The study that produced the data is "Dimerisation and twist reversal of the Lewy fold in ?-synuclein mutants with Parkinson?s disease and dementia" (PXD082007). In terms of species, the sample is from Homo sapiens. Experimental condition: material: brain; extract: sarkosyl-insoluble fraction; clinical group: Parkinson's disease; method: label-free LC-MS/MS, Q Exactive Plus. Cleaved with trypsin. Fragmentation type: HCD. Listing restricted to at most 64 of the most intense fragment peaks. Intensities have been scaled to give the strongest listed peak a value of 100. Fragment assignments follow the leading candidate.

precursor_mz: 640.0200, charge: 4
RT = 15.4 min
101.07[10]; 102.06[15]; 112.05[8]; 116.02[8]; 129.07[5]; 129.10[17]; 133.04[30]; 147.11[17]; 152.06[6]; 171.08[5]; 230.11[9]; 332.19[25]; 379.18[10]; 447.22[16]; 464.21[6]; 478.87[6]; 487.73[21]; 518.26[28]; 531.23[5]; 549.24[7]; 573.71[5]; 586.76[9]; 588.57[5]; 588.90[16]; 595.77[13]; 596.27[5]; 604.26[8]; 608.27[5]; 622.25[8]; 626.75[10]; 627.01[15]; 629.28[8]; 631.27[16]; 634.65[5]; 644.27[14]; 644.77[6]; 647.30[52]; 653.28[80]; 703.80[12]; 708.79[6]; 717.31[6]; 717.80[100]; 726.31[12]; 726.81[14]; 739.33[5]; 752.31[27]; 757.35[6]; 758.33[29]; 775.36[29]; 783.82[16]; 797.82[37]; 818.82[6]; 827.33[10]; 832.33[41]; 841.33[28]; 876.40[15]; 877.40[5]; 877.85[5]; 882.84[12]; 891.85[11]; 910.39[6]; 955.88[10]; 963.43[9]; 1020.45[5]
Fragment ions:
147.11 y1 +K
332.19 y3 +GQ
447.22 y4 +D
518.26 y5 +A
647.30 y6 +E
775.36 y7 +Q
876.40 y8 +T
963.43 y9 +S
626.75 y11^2 +EC[Carbamidomethyl]
487.73 b8^2
595.77 b10^2 +SE
653.28 b11^2 +D
717.80 b12^2 +E
478.87 b12^3
797.82 b13^2 +C[Carbamidomethyl]
841.33 b14^2 +S
891.85 b15^2 +T
955.88 b16^2 +Q
129.10 y1-18
629.28 y6-18
757.35 y7-18
758.33 y7-17
379.18 y7-18^2
586.76 b10-18^2
644.27 b11-18^2
644.77 b11-17^2
708.79 b12-18^2
832.33 b14-18^2
882.84 b15-18^2
102.06 a1
230.11 TQ internal
101.07 Q immonium
133.04 C(cam) immonium
ID: EGLRC[Carbamidomethyl]RSDSEDEC[Carbamidomethyl]STQEADGQK
How sure: near certain, 99%
Molecular formula: C96H157N33O45S2; Theoretical neutral mass: 2556.0453 Da; Error: +2.2 ppm; Cleavages seen: 12 of 21; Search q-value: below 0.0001